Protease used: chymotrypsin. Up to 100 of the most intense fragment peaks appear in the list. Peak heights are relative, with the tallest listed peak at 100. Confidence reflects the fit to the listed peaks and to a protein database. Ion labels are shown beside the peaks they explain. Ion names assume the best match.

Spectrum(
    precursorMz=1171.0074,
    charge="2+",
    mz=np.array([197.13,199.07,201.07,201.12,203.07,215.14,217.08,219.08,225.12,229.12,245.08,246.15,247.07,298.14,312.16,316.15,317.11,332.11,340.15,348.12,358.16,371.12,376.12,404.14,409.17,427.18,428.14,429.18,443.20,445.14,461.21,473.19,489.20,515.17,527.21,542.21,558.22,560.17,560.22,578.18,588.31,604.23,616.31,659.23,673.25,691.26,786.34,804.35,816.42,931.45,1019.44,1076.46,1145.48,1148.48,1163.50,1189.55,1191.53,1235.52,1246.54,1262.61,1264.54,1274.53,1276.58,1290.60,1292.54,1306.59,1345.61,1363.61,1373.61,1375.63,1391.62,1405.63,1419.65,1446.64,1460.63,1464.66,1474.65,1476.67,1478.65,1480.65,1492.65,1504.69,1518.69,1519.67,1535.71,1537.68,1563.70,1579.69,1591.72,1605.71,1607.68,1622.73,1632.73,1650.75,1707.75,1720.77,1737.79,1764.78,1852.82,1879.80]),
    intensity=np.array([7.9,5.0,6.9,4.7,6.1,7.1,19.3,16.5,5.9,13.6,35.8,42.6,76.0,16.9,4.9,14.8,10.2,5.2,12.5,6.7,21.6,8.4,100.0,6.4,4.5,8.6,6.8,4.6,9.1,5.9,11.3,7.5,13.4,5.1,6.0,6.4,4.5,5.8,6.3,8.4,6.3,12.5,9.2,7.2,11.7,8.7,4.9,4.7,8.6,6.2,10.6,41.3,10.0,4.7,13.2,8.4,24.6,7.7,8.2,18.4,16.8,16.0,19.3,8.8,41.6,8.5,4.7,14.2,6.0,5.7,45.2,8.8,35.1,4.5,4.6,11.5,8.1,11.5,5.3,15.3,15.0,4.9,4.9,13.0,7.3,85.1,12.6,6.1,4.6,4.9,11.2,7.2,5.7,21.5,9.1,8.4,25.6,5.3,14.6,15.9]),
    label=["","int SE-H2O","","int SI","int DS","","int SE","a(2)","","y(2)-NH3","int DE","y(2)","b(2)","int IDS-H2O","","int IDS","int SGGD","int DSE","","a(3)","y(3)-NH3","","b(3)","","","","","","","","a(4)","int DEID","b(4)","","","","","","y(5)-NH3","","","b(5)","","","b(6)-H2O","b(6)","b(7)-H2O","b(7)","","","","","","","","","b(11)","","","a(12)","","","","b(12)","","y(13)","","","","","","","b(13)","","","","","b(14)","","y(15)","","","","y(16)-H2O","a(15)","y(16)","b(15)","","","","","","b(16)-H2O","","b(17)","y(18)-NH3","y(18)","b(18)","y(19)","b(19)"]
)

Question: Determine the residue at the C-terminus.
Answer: Glutamine, Q.

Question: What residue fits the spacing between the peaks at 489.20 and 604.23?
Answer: It works out to 115.03, which fits aspartate (D) (residue mass 115.03).

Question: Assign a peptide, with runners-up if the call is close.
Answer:
1) MDEIDSIGSSRVEGSSGGDSEVQ (prob. 0.99)

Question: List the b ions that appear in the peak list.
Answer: b2, b3, b4, b5, b6, b7, b11, b12, b13, b14, b15, b17, b18 and b19.

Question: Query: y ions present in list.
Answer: y2, y13, y15, y16, y18 and y19.

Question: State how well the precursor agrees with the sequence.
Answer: -0.9 ppm, based on a calculated m/z of 1171.0084.